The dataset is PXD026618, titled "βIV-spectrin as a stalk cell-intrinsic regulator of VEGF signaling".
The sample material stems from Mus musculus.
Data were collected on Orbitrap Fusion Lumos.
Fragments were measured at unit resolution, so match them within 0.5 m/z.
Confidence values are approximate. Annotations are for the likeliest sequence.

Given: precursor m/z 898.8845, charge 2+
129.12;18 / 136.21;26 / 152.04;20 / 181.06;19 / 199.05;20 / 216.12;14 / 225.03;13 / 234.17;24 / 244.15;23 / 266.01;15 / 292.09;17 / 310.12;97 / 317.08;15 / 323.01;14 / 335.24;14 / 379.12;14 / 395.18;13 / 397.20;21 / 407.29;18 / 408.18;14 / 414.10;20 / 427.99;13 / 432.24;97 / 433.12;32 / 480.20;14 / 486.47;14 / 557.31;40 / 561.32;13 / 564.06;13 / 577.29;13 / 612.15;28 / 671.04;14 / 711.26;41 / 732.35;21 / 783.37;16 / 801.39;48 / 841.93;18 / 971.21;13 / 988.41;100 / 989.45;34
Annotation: 234.17 [y(2)]; 335.24 [y(3)]; 432.24 [y(4)]; 561.32 [y(5)]; 988.41 [y(9)]; 129.12 [y(1)-H2O]; 216.12 [y(2)-H2O]; 317.08 [y(3)-H2O]; 181.06 [b(2)-H3PO4]; 310.12 [b(3)-H3PO4]; 397.20 [b(4)-H3PO4]; 612.15 [b(6)-H3PO4]; 711.26 [b(7)-H3PO4]; 433.12 [y(4) 13C]; 989.45 [y(9) 13C]
Rank 1: T[Phospho]PESTNVPSDQEPTSK
Certainty: 80%
Lower-ranked matches: TPES[Phospho]TNVPSDQEPTSK, 10%; TPEST[Phospho]NVPSDQEPTSK, 5%
Species: Mus musculus; Neutral mass: 1795.754 Da